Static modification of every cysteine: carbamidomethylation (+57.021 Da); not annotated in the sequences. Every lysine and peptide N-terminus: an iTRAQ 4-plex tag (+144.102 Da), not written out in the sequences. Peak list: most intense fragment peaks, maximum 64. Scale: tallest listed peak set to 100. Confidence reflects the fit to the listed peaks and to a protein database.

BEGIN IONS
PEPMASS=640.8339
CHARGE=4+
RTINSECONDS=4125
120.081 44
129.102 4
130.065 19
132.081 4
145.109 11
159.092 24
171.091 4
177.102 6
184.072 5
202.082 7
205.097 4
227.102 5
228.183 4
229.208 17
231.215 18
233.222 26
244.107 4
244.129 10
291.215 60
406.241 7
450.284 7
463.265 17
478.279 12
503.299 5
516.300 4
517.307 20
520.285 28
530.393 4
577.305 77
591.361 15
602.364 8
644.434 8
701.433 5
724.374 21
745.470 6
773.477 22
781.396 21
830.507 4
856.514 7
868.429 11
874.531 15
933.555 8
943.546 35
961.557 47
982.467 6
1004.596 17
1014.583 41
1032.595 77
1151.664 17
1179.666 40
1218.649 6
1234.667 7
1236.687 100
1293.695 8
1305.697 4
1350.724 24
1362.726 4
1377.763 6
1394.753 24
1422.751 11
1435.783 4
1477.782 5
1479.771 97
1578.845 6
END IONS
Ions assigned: 291.215 y1 +K, 406.241 y2 +D, 463.265 y3 +G, 520.285 y4 +G, 577.305 y5 +G, 724.374 y6 +F, 781.396 y7 +G, 868.429 y8 +S, 982.467 y9 +N, 530.393 b2 +LK, 644.434 b3 +N, 773.477 b4 +E, 874.531 b5 +T, 961.557 b6 +S, 1032.595 b7 +A, 1179.666 b8 +F, 1236.687 b9 +G, 1422.751 b10 +W, 1479.771 b11 +G, 1578.845 b12 +V, 856.514 b5-H2O, 943.546 b6-H2O, 1014.583 b7-H2O, 1004.596 a7, 1151.664 a8, 177.102 int FG-CO, 184.072 int NS-H2O, 202.082 int NS, 205.097 int FG, 244.107 int GW, 120.081 immonium F, 159.092 immonium W, 145.109 tag ion
Interpretation: LKNETSAFGWGVNSGFGGGDK - 0.99
Matched intensity: 75% | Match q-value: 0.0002 | Protein match: Type IV pilus biogenesis and competence protein PilQ (pilQ, P35819) | Residues: 506-526 | Precursor neutral mass: 2559.306 Da

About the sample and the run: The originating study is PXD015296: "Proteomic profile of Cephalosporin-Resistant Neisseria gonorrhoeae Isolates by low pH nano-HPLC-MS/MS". Organism of origin: Neisseria gonorrhoeae. Proteins were digested with trypsin. MS instrument: Q Exactive.